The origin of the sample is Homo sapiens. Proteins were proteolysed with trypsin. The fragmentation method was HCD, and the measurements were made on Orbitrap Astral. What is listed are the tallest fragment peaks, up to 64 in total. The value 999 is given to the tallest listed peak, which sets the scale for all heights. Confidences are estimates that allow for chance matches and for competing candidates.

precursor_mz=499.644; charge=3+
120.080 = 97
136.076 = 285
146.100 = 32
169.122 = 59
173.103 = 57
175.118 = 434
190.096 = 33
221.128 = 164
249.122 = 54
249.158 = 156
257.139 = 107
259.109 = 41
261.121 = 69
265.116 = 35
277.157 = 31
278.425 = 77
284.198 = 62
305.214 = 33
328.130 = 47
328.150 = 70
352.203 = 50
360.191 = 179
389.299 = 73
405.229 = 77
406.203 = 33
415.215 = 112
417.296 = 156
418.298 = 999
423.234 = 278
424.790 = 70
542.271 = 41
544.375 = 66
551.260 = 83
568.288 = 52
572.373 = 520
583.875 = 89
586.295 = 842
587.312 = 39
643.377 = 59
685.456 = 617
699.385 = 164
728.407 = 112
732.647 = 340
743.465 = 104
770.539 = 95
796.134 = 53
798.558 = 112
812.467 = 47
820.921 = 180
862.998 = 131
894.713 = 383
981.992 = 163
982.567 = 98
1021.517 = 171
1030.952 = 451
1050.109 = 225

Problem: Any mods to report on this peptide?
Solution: Yes. Mods: a TMTpro tag on the N-terminus.

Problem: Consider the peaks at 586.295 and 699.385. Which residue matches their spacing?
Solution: gap=113.090; residue=leucine or isoleucine (L/I); residue mass=113.084

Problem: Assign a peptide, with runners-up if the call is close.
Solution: (+304.21)-LPGLILYTFR (99%)

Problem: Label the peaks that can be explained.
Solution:
F immonium 120.080
Y immonium 136.076
y_1+ 175.118
internal TF-CO 221.128
internal TF 249.122
internal YT 265.116
internal GLI 284.198
intact tag 305.214
y_3-H2O+ 405.229
y_3-NH3+ 406.203
b_1+ 418.298
y_3+ 423.234
a_3+ 544.375
y_4-H2O+ 568.288
b_3+ 572.373
y_4+ 586.295
b_4+ 685.456
y_5+ 699.385
y_6+ 812.467
y_8+ 982.567

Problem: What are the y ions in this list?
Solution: y1, y3, y4, y5, y6 and y8.